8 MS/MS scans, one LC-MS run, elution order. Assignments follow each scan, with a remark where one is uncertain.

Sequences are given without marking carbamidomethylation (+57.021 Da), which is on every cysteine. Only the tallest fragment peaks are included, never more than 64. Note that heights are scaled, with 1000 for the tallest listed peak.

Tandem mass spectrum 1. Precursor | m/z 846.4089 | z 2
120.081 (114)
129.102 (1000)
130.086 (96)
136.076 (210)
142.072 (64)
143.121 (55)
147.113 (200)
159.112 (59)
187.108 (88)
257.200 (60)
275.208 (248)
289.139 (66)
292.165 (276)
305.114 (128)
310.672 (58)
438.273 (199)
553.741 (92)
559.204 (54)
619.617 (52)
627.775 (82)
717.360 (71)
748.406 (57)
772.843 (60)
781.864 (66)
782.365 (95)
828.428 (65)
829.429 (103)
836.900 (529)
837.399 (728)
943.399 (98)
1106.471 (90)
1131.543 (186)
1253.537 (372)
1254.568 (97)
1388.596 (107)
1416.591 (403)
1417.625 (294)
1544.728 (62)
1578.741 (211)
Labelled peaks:
ion	m/z
imm(F)	120.081
y1-H2O	129.102
y1-NH3	130.086
imm(Y)	136.076
y1	147.113
y2	275.208
internal YK	292.165
y3	438.273
b9²⁺	553.741
y11²⁺	717.360
y5	748.406
b12²⁺	772.843
y12²⁺	781.864
y12²⁺ 13C	782.365
prec-H2O²⁺	836.900
prec-NH3²⁺	837.399
b8	943.399
b9	1106.471
b10	1253.537
b11	1416.591
b12	1544.728
ID: QEAAREEEYFYKK as its M+1 isotope
Match confidence: high, 99%
Neutral mass: 1690.803 Da (M+1 peak)

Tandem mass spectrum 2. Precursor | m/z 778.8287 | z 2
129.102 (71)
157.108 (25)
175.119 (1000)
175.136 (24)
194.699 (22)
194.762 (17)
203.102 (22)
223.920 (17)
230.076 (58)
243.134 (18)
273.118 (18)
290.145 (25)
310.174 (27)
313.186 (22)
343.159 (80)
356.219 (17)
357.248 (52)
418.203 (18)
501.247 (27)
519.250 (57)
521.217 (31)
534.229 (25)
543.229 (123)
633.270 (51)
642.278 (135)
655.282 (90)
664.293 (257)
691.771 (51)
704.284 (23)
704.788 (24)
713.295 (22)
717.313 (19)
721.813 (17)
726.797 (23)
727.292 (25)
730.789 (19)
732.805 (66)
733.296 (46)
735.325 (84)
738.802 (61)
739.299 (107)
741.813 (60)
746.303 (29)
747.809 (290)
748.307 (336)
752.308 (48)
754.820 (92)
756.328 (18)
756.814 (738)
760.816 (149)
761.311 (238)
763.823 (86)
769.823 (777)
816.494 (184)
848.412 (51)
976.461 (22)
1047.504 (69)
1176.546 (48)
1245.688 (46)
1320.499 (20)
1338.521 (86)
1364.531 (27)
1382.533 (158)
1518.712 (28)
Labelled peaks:
ion	m/z
y1-H2O	157.108
y1	175.119
b2	230.076
y2-NH3	273.118
y2	290.145
internal AQL	313.186
b3	343.159
y3	418.203
y4-H2O	501.247
y4	519.250
y11-H2O²⁺	655.282
y11²⁺	664.293
y12-NH3²⁺	713.295
y6-H2O	717.313
y12²⁺	721.813
y6	735.325
prec-H2O²⁺	769.823
y7	848.412
y8	976.461
y9	1047.504
b12-H2O	1364.531
b12	1382.533
ID: NDLEAQLSETQDR, carrying a calcium ion in place of two protons (+37.947 Da) at an undetermined site
Match confidence: fairly high, 90%
Neutral mass: 1555.643 Da

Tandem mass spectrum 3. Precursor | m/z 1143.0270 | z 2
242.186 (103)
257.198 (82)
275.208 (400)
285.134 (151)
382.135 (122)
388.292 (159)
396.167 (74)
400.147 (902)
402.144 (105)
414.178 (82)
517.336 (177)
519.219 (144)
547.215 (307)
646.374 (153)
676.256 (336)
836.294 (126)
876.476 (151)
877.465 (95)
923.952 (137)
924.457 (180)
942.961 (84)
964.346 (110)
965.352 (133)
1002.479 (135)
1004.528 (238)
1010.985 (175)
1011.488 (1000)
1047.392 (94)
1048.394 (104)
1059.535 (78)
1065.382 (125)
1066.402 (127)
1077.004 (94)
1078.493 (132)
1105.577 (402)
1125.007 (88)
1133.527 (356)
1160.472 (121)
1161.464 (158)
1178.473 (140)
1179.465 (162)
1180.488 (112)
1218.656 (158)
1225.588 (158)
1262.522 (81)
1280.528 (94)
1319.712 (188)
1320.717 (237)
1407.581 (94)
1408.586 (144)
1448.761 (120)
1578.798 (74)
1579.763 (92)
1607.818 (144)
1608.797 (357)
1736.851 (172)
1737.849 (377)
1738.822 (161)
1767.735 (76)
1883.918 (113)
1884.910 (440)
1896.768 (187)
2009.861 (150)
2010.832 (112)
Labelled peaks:
ion	m/z
internal IK	242.186
y2-H2O	257.198
y2	275.208
internal HF	285.134
b3-H2O	382.135
y3	388.292
internal HFE-H2O	396.167
b3	400.147
internal HFE	414.178
y4	517.336
a4	519.219
b4	547.215
y5	646.374
b5	676.256
b6	836.294
y7	876.476
b7	964.346
b7 13C	965.352
y17-NH3²⁺	1002.479
y9	1004.528
y17²⁺	1010.985
y17²⁺ 13C	1011.488
b8-H2O	1047.392
b8-H2O 13C	1048.394
b8	1065.382
y10	1105.577
prec-NH3²⁺	1133.527
b9-H2O	1160.472
b9-NH3	1161.464
b9	1178.473
y11	1218.656
b10-NH3	1262.522
y12	1319.712
y12 13C	1320.717
b12	1407.581
b12 13C	1408.586
y14	1607.818
y15	1736.851
y15 13C	1737.849
y16	1883.918
y16 13C	1884.910
ID: MMHFECQTITGATEEEIKK as its M+2 isotope
Match confidence: high, 99%
Neutral mass: 2284.039 Da (M+2 peak)

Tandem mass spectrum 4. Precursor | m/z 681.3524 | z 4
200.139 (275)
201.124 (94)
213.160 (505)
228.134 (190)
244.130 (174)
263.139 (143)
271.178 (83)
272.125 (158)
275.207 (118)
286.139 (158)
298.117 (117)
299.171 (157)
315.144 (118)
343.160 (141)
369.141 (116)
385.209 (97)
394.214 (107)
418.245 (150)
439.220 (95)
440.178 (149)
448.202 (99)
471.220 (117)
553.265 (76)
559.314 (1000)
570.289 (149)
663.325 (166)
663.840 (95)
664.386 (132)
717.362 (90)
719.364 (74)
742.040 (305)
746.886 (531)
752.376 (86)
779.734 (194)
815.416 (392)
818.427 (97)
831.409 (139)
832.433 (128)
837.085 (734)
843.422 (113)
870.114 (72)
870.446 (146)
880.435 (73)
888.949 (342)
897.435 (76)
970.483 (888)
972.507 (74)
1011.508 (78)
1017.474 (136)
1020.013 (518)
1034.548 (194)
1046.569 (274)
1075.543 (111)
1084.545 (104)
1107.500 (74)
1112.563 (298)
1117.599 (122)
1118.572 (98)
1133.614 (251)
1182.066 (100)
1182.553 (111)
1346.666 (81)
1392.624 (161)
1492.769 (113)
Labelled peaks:
ion	m/z
internal QV-CO	200.139
internal SI	201.124
b2	213.160
internal QV	228.134
internal VY	263.139
internal VGD	272.125
y2	275.207
internal GDL	286.139
internal LGQ	299.171
internal GDLG	343.160
b4	385.209
internal YFH	448.202
y9²⁺	559.314
b12²⁺	663.840
y18³⁺	742.040
y12²⁺	746.886
y19³⁺	779.734
y13²⁺	815.416
y7-NH3	831.409
y21³⁺	837.085
y22³⁺	870.114
y22³⁺ 13C	870.446
y14-NH3²⁺	880.435
y14²⁺	888.949
y15²⁺	970.483
y16-NH3²⁺	1011.508
y16²⁺	1020.013
b10-NH3	1075.543
y18²⁺	1112.563
y12	1492.769
ID: LVGDLGQVYFHPYDLRDEESIKK as its M+1 isotope
Match confidence: high, 98%
Neutral mass: 2721.380 Da (M+1 peak)

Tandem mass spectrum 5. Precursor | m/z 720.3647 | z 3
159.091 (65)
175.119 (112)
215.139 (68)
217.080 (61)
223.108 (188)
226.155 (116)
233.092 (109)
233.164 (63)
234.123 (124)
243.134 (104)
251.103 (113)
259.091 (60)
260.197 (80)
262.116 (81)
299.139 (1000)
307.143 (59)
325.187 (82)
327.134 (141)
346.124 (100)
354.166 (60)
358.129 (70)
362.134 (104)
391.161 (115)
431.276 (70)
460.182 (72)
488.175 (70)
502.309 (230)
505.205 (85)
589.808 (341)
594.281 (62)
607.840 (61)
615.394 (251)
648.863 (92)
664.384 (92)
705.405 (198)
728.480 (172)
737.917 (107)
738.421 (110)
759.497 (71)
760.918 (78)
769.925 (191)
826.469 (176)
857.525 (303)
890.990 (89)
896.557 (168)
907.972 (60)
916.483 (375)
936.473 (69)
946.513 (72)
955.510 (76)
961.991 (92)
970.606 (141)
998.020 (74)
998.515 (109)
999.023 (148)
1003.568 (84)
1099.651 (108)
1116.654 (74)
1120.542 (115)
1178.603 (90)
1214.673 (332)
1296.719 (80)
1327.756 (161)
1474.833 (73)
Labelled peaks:
ion	m/z
y1	175.119
internal EI-CO	215.139
internal EI	243.134
a2	299.139
b2	327.134
internal NEF	391.161
y3	431.276
y4	502.309
y10²⁺	607.840
y5	615.394
y11²⁺	664.384
y6	728.480
y12²⁺	737.917
y12²⁺ 13C	738.421
y7	857.525
y16-NH3²⁺	907.972
y16²⁺	916.483
y8	970.606
y17²⁺	998.020
y17²⁺ 13C	998.515
y17²⁺ 13C2	999.023
y9	1099.651
y10	1214.673
y11	1327.756
y12	1474.833
ID: YYGGNEFIDEIEILAQKR as its M+1 isotope
Match confidence: high, 99%
Neutral mass: 2158.072 Da (M+1 peak)

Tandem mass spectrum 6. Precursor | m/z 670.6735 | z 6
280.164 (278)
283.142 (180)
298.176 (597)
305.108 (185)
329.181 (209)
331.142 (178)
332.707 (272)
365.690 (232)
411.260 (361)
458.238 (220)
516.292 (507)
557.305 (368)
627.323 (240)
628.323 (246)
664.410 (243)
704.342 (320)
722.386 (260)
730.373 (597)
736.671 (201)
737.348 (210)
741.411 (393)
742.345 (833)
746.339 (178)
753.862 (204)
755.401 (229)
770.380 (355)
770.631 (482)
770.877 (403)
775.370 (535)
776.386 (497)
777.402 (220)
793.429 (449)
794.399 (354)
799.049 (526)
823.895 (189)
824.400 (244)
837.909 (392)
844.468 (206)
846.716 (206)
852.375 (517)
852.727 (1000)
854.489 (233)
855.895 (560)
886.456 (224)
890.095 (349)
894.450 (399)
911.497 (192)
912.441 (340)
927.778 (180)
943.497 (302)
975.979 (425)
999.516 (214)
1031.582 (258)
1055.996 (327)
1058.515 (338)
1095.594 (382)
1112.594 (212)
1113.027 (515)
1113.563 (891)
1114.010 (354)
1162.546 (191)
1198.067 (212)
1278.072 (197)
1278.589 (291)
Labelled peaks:
ion	m/z
internal PSI-H2O	280.164
internal PSI	298.176
b3	329.181
internal CAV	331.142
internal PSII	411.260
b4-H2O	458.238
y17³⁺	704.342
b6	722.386
y18³⁺	742.345
y19³⁺	775.370
b7-NH3	776.386
b7	793.429
y13²⁺	794.399
y20³⁺	799.049
y14²⁺	837.909
y22³⁺	890.095
y15²⁺	894.450
y23³⁺	927.778
y16²⁺	975.979
y17²⁺	1055.996
y18²⁺	1113.027
y19²⁺	1162.546
y20²⁺	1198.067
y21²⁺	1278.072
ID: NLTFFVAFPSIILCAVNCYLSHQSGHHERPEFVK as its M+1 isotope
Match confidence: fairly high, 90%
Neutral mass: 4017.997 Da (M+1 peak)

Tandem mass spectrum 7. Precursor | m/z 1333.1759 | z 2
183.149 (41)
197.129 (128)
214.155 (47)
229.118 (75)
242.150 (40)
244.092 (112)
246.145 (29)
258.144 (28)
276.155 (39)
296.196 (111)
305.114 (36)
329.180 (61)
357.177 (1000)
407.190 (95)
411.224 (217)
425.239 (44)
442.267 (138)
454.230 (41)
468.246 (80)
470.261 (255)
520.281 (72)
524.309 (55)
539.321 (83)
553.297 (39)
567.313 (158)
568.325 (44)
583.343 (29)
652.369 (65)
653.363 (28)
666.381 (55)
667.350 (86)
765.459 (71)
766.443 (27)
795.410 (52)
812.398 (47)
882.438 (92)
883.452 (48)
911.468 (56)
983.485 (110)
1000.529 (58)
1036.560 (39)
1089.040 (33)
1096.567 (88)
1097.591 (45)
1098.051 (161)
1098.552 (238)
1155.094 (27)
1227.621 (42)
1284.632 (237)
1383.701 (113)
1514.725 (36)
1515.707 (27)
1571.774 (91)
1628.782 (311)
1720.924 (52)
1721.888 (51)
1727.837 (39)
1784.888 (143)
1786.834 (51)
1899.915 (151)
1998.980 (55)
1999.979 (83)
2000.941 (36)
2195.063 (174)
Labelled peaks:
ion	m/z
internal PV	197.129
internal QI-CO	214.155
b2	229.118
internal QI	242.150
internal DQ	244.092
y2-H2O	258.144
y2	276.155
internal PVV	296.196
a3	329.180
b3	357.177
y3	407.190
internal PVVD	411.224
a4	442.267
internal DQIP	454.230
internal PVVDG	468.246
b4	470.261
y4	520.281
a5	539.321
b5	567.313
b6	666.381
y5	667.350
b7	765.459
y6	795.410
y7	882.438
y8	983.485
b10	1036.560
y21-H2O²⁺	1089.040
y9	1096.567
y21²⁺	1098.051
y21²⁺ 13C	1098.552
y10	1227.621
y11	1284.632
y12	1383.701
y13	1514.725
y14	1571.774
y15	1628.782
y16	1727.837
y17	1784.888
y18	1899.915
y19	1998.980
y19 13C	1999.979
y21	2195.063
ID: LDQIPVVDGVGGMVGMLTSQFLMEK as its M+1 isotope
Match confidence: high, 99%
Neutral mass: 2664.337 Da (M+1 peak)

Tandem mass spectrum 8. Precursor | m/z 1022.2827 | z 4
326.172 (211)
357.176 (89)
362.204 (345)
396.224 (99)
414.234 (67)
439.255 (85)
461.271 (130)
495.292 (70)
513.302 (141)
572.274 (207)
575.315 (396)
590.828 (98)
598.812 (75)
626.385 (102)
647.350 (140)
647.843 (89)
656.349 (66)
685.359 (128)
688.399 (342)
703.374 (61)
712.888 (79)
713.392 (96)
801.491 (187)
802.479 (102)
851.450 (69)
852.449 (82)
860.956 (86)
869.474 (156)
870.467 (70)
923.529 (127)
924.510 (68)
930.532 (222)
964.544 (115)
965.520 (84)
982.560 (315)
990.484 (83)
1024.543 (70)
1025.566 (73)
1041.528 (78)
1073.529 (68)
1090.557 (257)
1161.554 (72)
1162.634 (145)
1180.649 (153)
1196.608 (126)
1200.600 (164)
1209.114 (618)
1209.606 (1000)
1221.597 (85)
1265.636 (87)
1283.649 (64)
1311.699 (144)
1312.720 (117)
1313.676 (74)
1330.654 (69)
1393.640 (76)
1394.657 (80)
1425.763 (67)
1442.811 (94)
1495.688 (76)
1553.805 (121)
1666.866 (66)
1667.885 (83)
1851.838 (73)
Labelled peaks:
ion	m/z
internal PEV	326.172
internal LDQ	357.176
y4	362.204
b5-H2O	396.224
b5	414.234
internal IPEV	439.255
y5	461.271
b6-H2O	495.292
b6	513.302
internal PTMLE	572.274
y6	575.315
b7	626.385
internal PTMLEI	685.359
y7	688.399
y8	801.491
b9-H2O	851.450
b9-NH3	852.449
b9	869.474
y9	930.532
b10-H2O	964.544
b10-NH3	965.520
b10	982.560
y18²⁺	990.484
y10-NH3	1073.529
y10	1090.557
b12-H2O	1162.634
b12	1180.649
y22-H2O²⁺	1200.600
y22²⁺	1209.606
y11	1221.597
b13	1311.699
y24²⁺	1330.654
y13	1393.640
b15	1553.805
y17	1851.838
ID: LGGSVVLDQLPTMLEIPEVIKN[+0.9840]LETGDMCELLNVSGAK as its M+2 isotope
Match confidence: medium, 70%
Alternative assignments: LGGSVVLDQLPTMLEIPEVIKNLETGDMCELLNVSGAK as its M+3 isotope - very low, 20%
Either deamidation, or the instrument picked a heavier isotope.
Neutral mass: 4085.102 Da (M+2 peak)

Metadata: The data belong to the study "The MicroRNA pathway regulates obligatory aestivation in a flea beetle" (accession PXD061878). In terms of species, the sample is from Psylliodes chrysocephalus. Experimental condition: material: whole body, adult females (pool of 4). Protein digestion was performed with trypsin. The spectra come from Q Exactive, and fragmentation was by HCD.